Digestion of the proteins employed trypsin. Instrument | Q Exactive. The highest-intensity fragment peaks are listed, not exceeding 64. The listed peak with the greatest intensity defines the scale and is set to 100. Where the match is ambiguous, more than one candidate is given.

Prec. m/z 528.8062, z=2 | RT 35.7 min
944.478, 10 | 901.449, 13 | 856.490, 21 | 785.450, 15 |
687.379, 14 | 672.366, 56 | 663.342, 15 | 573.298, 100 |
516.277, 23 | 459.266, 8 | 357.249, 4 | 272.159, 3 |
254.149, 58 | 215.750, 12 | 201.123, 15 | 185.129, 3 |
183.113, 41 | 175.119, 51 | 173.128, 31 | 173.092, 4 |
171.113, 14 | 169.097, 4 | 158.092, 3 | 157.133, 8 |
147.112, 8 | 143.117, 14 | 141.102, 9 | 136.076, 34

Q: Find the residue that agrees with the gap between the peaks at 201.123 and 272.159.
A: It works out to 71.036, which fits alanine (A) (residue mass 71.037).

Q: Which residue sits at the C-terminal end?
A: That is lysine (K).

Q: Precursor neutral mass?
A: 1055.598 Da, i.e. (m/z − 1.00728) × 2.

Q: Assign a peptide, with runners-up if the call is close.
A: VTALVGPSGAGK (0.99)

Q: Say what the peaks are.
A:
y1	147.112
internal AL-28	157.133
internal TA	173.092
a2	173.128
b2-18	183.113
internal AL	185.129
b2	201.123
b3-18	254.149
b3	272.159
y6	516.277
y7	573.298
y8	672.366
y9	785.450
y10	856.490

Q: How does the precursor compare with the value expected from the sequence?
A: Theoretical m/z 528.8060; mass error +0.3 ppm.